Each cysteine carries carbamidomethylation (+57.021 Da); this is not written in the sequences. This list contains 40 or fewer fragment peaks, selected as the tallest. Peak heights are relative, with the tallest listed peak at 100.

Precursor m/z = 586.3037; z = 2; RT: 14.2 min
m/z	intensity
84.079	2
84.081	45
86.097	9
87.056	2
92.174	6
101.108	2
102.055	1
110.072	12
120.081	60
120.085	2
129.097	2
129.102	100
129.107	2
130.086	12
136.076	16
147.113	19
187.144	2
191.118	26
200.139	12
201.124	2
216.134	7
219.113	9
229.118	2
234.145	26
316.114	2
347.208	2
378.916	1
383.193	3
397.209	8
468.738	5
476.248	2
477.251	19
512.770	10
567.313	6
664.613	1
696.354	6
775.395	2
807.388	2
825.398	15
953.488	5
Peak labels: 84.081 = K-NH3 immonium, 86.097 = L/I immonium, 101.108 = K immonium, 102.055 = E immonium, 120.081 = F immonium, 129.102 = y1-H2O, 130.086 = y1-NH3, 136.076 = Y immonium, 147.113 = y1, 191.118 = a2, 200.139 = internal AK, 216.134 = y2-H2O, 219.113 = b2, 234.145 = y2, 316.114 = internal EEG, 347.208 = b3, 397.209 = y3, 468.738 = y8-NH3 2+, 476.248 = b4, 477.251 = y8 2+, 512.770 = y9 2+, 567.313 = y5, 696.354 = y6, 775.395 = b7, 807.388 = y7-H2O, 825.398 = y7, 953.488 = y8
Peptide: FAKEEGLYSK
P(correct): 99%
Other possibilities: n/a
Precursor error: +0.6 ppm | Explained intensity: 92% | Cleavages seen: 8 of 9 | Protein match: Enoyl-[acyl-carrier-protein] reductase [NADH] (fabV, B6EHQ2) | Position in protein: 97-106 | Organism: Aliivibrio salmonicida | Measured neutral mass: 1170.593 Da

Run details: Organism of origin: Aliivibrio salmonicida LFI1238. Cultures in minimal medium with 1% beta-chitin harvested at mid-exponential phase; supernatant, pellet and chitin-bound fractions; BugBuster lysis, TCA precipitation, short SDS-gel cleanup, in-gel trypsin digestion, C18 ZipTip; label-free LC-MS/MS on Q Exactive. Sample conditions: strain: LFI1238; medium: minimal medium with 1% beta-chitin as sole carbon source; time: mid-exponential phase. Proteins were proteolysed with trypsin. Spectra were acquired by HCD fragmentation; the instrument was Q Exactive.